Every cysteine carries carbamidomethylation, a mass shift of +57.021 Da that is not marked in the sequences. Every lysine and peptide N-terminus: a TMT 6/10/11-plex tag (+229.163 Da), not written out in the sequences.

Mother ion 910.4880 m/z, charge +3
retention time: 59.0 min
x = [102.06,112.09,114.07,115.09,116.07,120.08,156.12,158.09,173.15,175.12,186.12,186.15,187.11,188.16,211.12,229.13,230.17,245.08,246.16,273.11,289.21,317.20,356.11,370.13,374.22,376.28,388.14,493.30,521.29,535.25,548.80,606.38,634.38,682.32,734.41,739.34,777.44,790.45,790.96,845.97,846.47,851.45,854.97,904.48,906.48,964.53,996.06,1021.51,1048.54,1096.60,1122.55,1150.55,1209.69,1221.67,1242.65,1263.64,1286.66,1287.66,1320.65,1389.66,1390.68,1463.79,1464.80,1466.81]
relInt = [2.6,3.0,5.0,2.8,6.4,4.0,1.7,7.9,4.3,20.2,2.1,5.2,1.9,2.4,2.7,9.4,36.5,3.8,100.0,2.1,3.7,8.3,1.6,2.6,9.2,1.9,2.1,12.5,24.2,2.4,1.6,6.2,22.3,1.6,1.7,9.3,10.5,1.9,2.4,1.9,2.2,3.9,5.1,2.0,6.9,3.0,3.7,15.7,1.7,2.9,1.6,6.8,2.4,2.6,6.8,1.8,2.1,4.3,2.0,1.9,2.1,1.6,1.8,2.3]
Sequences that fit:
- SGFIE(me)EDELGSILKGFSSDAR	0.90
Formula: C115[13C]8H195N27[15N]2O40
Calculated mass: 2728.4325 Da
Mass error: +3.5 ppm
Explained intensity: 86%
Backbone bonds with an ion: 17 of 20
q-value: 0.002
Protein match: Parvalbumin alpha (Pvalb, P32848)
Measured neutral mass: 2728.442 Da
Residues the ladder does not order: S11-I12, S17-D19
Ions assigned: {"102.06": "imm. E", "112.09": "imm. R-NH3", "120.08": "imm. F", "158.09": "y1-NH3", "175.12": "y1", "229.13": "y2-NH3", "230.17": "intact tag", "245.08": "int ED", "246.16": "y2", "273.11": "int E(me)E", "289.21": "a1", "317.20": "b1", "370.13": "int E(me)ED-H2O", "374.22": "b2", "388.14": "int E(me)ED", "493.30": "a3", "521.29": "b3", "535.25": "y5", "548.80": "y8^2", "606.38": "a4", "634.38": "b4", "682.32": "y6", "739.34": "y7", "777.44": "b5", "790.45": "y13^2", "790.96": "y13^2+i", "845.97": "y14-H2O^2", "846.47": "y14-H2O^2+i", "854.97": "y14^2", "904.48": "prec-H2O^3", "906.48": "b6", "996.06": "b14^2", "1021.51": "b7", "1048.54": "y17^2", "1096.60": "y8", "1122.55": "a8", "1150.55": "b8", "1209.69": "y9", "1242.65": "b19^2", "1263.64": "b9", "1320.65": "b10", "1389.66": "b11-H2O", "1466.81": "y12"}

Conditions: The sample was obtained from Mus musculus. The protease here was trypsin. Tandem mass spectra were obtained on Q Exactive by means of HCD fragmentation.